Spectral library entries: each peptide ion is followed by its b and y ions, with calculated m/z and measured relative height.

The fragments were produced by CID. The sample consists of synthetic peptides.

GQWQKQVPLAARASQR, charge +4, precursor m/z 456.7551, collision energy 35
152.09 : 0.001 <y2++>
175.12 : 0.002 <y1+>
186.09 : 0.007 <b2+>
230.13 : 0.001 <y6+++>
231.13 : 0.001 <y4++>
253.81 : 0.001 <y7+++>
303.18 : 0.001 <y2+>
309.18 : 0.001 <y5++>
314.66 : 0.002 <b5++>
323.86 : 0.228 <y9+++>
344.70 : 0.003 <y6++>
356.88 : 0.009 <y10+++>
372.17 : 0.003 <b3+>
378.69 : 0.020 <b6++>
380.21 : 0.018 <y7++>
390.21 : 0.002 <y3+>
399.57 : 0.003 <y11+++>
436.76 : 0.070 <y8++>
442.27 : 0.013 <y12+++>
455.26 : 0.001 <b12+++>
476.75 : 0.008 <b8++>
484.95 : 0.017 <y13+++>
485.28 : 1.000 <y9++>
500.23 : 0.006 <b4+>
533.30 : 0.004 <b9++>
534.82 : 0.015 <y10++>
546.98 : 0.107 <y14+++>
550.63 : 0.001 <b15+++>
598.85 : 0.005 <y11++>
604.33 : 0.001 <b11++>
617.35 : 0.001 <y5+>
628.32 : 0.005 <b5+>
662.89 : 0.001 <y12++>
682.38 : 0.001 <b12++>
688.38 : 0.001 <y6+>
717.90 : 0.001 <b13++>
726.92 : 0.002 <y13++>
756.38 : 0.015 <b6+>
759.42 : 0.001 <y7+>
761.42 : 0.001 <b14++>
819.96 : 0.001 <y14++>
855.45 : 0.032 <b7+>

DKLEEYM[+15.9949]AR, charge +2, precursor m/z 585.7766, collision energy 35
175.12 : 0.018 <y1+>
244.13 : 0.199 <b2+>
246.16 : 0.025 <y2+>
278.63 : 0.008 <y4++>
308.15 : 0.002 <b5++>
343.15 : 0.008 <y5++>
357.21 : 0.240 <b3+>
393.19 : 0.067 <y3+>
463.20 : 0.014 <b7++>
464.22 : 0.027 <y7++>
486.26 : 0.131 <b4+>
498.72 : 0.017 <b8++>
528.26 : 0.422 <y8++>
556.25 : 0.385 <y4+>
615.30 : 0.099 <b5+>
685.30 : 0.445 <y5+>
778.36 : 0.036 <b6+>
814.34 : 1.000 <y6+>
925.40 : 0.033 <b7+>
927.42 : 0.989 <y7+>
996.43 : 0.034 <b8+>

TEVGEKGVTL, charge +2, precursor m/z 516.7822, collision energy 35
231.10 : 0.648 <b2+>
233.15 : 0.244 <y2+>
259.17 : 0.001 <y5++>
322.67 : 0.003 <b6++>
323.69 : 0.001 <y6++>
330.17 : 0.184 <b3+>
332.22 : 0.003 <y3+>
351.18 : 0.001 <b7++>
352.20 : 0.001 <y7++>
387.19 : 0.033 <b4+>
389.24 : 0.013 <y4+>
400.71 : 0.005 <b8++>
401.74 : 0.082 <y8++>
451.23 : 0.187 <b9++>
466.26 : 0.008 <y9++>
644.33 : 0.029 <b6+>
646.38 : 0.053 <y6+>
701.35 : 0.010 <b7+>
703.40 : 0.559 <y7+>
800.41 : 0.395 <b8+>
802.47 : 1.000 <y8+>
901.46 : 0.148 <b9+>
931.51 : 0.004 <y9+>

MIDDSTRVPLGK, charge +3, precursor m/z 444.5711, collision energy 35
147.11 : 0.002 <y1+>
159.11 : 0.001 <y3++>
204.13 : 0.003 <y2+>
207.64 : 0.002 <y4++>
245.13 : 0.116 <b2+>
257.17 : 0.001 <y5++>
317.22 : 0.002 <y3+>
335.22 : 0.001 <y6++>
360.16 : 0.011 <b3+>
385.75 : 0.003 <y7++>
410.19 : 0.006 <b7++>
414.27 : 0.019 <y4+>
429.26 : 0.225 <y8++>
459.72 : 0.004 <b8++>
475.19 : 0.010 <b4+>
486.78 : 0.038 <y9++>
513.34 : 0.004 <y5+>
544.29 : 1.000 <y10++>
562.22 : 0.002 <b5+>
564.79 : 0.003 <b10++>
593.30 : 0.008 <b11++>
600.83 : 0.456 <y11++>
663.27 : 0.001 <b6+>
669.44 : 0.002 <y6+>
770.49 : 0.001 <y7+>
819.37 : 0.001 <b7+>
857.52 : 0.001 <y8+>
918.43 : 0.001 <b8+>
972.55 : 0.001 <y9+>
1087.57 : 0.001 <y10+>